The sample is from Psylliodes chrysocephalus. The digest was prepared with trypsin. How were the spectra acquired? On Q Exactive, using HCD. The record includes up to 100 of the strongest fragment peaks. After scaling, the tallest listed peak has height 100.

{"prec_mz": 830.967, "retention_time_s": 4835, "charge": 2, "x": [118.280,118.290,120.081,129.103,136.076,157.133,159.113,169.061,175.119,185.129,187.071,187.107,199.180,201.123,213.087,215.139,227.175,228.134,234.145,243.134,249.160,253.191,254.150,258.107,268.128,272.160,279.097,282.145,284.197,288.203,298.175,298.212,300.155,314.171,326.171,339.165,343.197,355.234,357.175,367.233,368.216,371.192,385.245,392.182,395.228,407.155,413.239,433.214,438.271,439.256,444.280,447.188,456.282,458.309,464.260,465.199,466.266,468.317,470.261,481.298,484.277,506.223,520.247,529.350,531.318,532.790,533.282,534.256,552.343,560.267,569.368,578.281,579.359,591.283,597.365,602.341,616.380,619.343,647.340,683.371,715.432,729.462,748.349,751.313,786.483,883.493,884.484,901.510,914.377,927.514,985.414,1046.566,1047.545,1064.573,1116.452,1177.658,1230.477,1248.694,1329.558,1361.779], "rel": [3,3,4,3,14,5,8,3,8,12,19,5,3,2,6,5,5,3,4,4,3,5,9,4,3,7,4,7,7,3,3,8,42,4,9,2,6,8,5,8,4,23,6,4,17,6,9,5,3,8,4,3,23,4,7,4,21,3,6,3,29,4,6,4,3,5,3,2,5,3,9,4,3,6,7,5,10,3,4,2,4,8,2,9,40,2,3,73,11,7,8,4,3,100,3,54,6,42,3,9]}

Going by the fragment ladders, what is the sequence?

Neutral precursor mass: 1659.919 Da, from m/z 830.967 at charge 2+.

From the C-terminus, the y series, with water plus one proton (19.018) as its origin:
y1 175.119: +156.101 = R
y2 288.203: +113.084 = L/I
y4 458.309: +170.106 = a gap consistent with A + V, or G + L/I
y5 529.350: +71.041 = A
y6 616.380: +87.030 = S
y7 729.462: +113.082 = L/I
y8 786.483: +57.021 = G
y9 901.510: +115.027 = possibly D
y10 1064.573: +163.063 = Y
y11 1177.658: +113.085 = L/I
y12 1248.694: +71.036 = A
y13 1361.779: +113.085 = L/I
Whole peptide (MH+) minus the last y ion: 299.15 = a gap consistent with L/I + W

b series, N-terminal end first, starting from the mass of a proton (1.007):
b? 187.071: +186.064 = a gap consistent with W, or A + D, or E + G
b? 300.155: +113.084 = L/I
b? 413.239: +113.084 = L/I
b? 484.277: +71.038 = A
b? 597.365: +113.088 = L/I

These steps get as far as {186.064}LLALY{115.027}GLSA{170.106}LR, leaving the gaps open. Any L could be I.

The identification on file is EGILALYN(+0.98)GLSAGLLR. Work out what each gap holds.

186.064: EG, 186.064 by calculation
115.027: N(+0.98), 115.027 by calculation
170.106: GL, 170.106 by calculation
The whole peptide comes to 1659.920 Da, against 1659.919 measured.

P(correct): 0.99
Assigned peaks: 136.08 [Imm-Y]; 157.13 [LA-28 internal]; 169.06 [b2-18]; 175.12 [y1]; 185.13 [LA internal]; 187.07 [b2]; 199.18 [IL-28 internal]; 201.12 [LS internal]; 227.18 [IL internal]; 272.16 [a3]; 279.10 [YN(+0.98) internal]; 282.15 [b3-18]; 284.20 [GIL internal]; 288.20 [y2]; 298.21 [ILA internal]; 300.16 [b3]; 355.23 [GILA internal]; 385.25 [a4]; 392.18 [LYN(+0.98) internal]; 395.23 [b4-18]; 413.24 [b4]; 456.28 [a5]; 458.31 [y4]; 466.27 [b5-18]; 484.28 [b5]; 529.35 [y5]; 532.79 [y10^2+]; 569.37 [a6]; 597.37 [b6]; 616.38 [y6]; 729.46 [y7]; 786.48 [y8]; 883.49 [y9-18]; 884.48 [y9-17]; 901.51 [y9]; 1046.57 [y10-18]; 1047.55 [y10-17]; 1064.57 [y10]; 1177.66 [y11]; 1248.69 [y12]; 1361.78 [y13]